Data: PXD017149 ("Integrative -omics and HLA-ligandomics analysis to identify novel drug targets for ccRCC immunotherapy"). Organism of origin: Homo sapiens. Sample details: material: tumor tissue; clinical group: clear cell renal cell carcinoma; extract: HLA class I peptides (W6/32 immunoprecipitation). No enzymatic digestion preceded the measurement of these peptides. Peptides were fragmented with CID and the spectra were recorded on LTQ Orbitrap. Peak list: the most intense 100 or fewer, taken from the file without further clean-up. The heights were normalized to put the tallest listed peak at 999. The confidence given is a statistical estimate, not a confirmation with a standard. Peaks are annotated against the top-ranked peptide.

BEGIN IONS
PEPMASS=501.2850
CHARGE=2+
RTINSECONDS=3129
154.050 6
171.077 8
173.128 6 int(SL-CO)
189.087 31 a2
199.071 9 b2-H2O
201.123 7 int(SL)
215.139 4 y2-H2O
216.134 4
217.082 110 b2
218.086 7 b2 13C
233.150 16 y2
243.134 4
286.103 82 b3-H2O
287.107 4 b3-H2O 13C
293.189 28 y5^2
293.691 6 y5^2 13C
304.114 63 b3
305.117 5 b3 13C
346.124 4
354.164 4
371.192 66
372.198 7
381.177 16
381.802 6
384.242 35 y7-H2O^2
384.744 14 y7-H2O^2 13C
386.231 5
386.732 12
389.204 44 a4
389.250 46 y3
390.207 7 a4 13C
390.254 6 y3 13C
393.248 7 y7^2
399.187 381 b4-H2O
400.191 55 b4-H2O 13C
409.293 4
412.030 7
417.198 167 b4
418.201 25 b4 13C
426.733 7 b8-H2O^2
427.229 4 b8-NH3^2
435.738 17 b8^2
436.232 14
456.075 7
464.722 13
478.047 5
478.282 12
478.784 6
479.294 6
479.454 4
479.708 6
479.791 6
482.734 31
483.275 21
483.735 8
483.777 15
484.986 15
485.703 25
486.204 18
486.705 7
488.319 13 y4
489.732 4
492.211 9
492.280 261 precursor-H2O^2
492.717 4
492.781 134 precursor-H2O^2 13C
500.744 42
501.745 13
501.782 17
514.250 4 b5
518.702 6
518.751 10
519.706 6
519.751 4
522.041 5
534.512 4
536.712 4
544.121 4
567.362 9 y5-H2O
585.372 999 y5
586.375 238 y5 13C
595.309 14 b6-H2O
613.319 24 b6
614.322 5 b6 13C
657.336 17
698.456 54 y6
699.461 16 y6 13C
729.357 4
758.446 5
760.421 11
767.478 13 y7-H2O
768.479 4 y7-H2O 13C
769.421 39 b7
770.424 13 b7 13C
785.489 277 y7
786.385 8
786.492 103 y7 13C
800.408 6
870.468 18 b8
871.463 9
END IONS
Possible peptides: {"SESLPVRTL": "99%"}
Mods: none; Molecular formula: C43H76N12O15; Theoretical neutral mass: 1000.5553 Da; Error: +0.1 ppm; Intensity explained: 86%; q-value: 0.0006; Source protein: Fibronectin type III domain-containing protein 3B (FNDC3B, Q53EP0); Protein positions: 659-667; Protein's organism: Homo sapiens; Measured neutral mass: 1000.555 Da; Stretches of unproven order: S1-E2